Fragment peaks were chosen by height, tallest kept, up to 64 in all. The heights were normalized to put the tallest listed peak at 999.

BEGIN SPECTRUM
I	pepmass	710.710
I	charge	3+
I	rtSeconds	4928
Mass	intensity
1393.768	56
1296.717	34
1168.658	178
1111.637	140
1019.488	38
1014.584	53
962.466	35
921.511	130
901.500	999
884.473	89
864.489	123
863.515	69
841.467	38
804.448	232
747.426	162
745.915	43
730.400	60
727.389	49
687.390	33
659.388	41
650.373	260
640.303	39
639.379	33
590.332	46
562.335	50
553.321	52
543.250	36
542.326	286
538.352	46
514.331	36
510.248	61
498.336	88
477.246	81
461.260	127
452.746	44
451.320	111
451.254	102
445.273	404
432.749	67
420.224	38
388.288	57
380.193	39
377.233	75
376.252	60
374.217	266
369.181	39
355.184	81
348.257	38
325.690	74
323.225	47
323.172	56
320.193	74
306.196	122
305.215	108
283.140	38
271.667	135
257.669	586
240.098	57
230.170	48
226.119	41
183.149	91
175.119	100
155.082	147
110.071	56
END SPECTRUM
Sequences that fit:
1. [TMTpro]-AS[Phospho]PPPQGPLPGPPGALHR | 0.99
Modifications: a TMTpro tag on the N-terminus and phosphorylation on S2; Molecular formula: C87[13C]7H150N25[15N]2O27P; Backbone bonds with an ion: 14 of 17; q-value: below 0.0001; Source protein: OTU domain-containing protein 5 (OTUD5, Q96G74); Protein positions: 63-80; Protein's organism: Homo sapiens; Neutral mass: 2129.108 Da
Peak assignments:
901.500: y9
445.273: b2-H3PO4
542.326: b3-H3PO4
374.217: y7^2
650.373: y6
804.448: y8
1168.658: y12
747.426: y7
155.082: internal GP
1111.637: y11
921.511: b7-H3PO4
864.489: b6-H3PO4
305.215: cleaved tag
451.254: y9^2
175.119: y1
884.473: y9-NH3
477.246: internal PPPQG
325.690: y6^2
376.252: b1
730.400: y7-NH3
110.071: immonium H
323.172: internal PPQ
1393.768: y14
1014.584: y10
553.321: y5
590.332: internal PPQGPL
745.915: y15^2
226.119: internal PQ
380.193: internal PPQG
640.303: b3
420.224: internal PPPQ
283.140: internal PQG
1019.488: b7
348.257: a1
543.250: b2
962.466: b6
1296.717: y13
639.379: b4-H3PO4

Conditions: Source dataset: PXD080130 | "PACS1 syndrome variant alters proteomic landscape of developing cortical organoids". Organism: Homo sapiens. Sample conditions: material: cortical organoids. Protease for the digest: trypsin. Acquisition: HCD on Orbitrap Fusion Lumos.